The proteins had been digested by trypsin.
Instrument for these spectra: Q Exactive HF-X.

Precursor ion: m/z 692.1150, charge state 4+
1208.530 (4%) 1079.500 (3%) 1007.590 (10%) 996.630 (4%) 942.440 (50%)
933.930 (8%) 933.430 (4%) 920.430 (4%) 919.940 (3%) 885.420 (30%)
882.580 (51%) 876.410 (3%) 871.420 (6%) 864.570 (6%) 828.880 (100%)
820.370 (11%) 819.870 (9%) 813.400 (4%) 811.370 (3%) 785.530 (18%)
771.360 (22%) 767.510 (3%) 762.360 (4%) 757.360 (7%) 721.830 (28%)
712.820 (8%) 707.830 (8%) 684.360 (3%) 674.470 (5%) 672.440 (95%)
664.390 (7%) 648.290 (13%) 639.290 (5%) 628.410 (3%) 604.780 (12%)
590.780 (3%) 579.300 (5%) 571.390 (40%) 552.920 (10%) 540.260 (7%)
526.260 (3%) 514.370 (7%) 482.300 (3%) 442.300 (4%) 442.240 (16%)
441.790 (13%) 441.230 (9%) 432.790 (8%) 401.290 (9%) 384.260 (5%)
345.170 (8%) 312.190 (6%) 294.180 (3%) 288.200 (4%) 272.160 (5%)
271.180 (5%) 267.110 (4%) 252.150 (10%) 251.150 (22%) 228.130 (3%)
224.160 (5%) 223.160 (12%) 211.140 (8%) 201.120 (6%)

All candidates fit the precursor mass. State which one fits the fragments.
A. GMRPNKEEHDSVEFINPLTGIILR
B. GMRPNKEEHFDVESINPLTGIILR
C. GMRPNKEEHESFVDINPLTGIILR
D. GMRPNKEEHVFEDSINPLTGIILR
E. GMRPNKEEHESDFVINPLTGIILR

C, which is GMRPNKEEHESFVDINPLTGIILR.

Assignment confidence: confident, 99%
Peak assignments: int EH = 267.110 | y2-NH3 = 271.180 | int LTG = 272.160 | y2 = 288.200 | int PLT-H2O = 294.180 | int PLT = 312.190 | b3 = 345.170 | y3-NH3 = 384.260 | y3 = 401.290 | y8-H2O^2 = 432.790 | y8^2 = 441.790 | int PLTGI = 482.300 | y4 = 514.370 | b9^2 = 540.260 | b14^3 = 552.920 | y5 = 571.390 | b10^2 = 604.780 | b11-H2O^2 = 639.290 | b11^2 = 648.290 | y6 = 672.440 | b6 = 684.360 | b12-H2O^2 = 712.820 | b12^2 = 721.830 | b13-H2O^2 = 762.360 | y7-H2O = 767.510 | b13^2 = 771.360 | y7 = 785.530 | b7 = 813.400 | b14-H2O^2 = 819.870 | b14-NH3^2 = 820.370 | b14^2 = 828.880 | y8-H2O = 864.570 | b15-H2O^2 = 876.410 | y8 = 882.580 | b15^2 = 885.420 | b16-H2O^2 = 933.430 | b16-NH3^2 = 933.930 | b8 = 942.440 | y9 = 996.630 | b9 = 1079.500 | b10 = 1208.530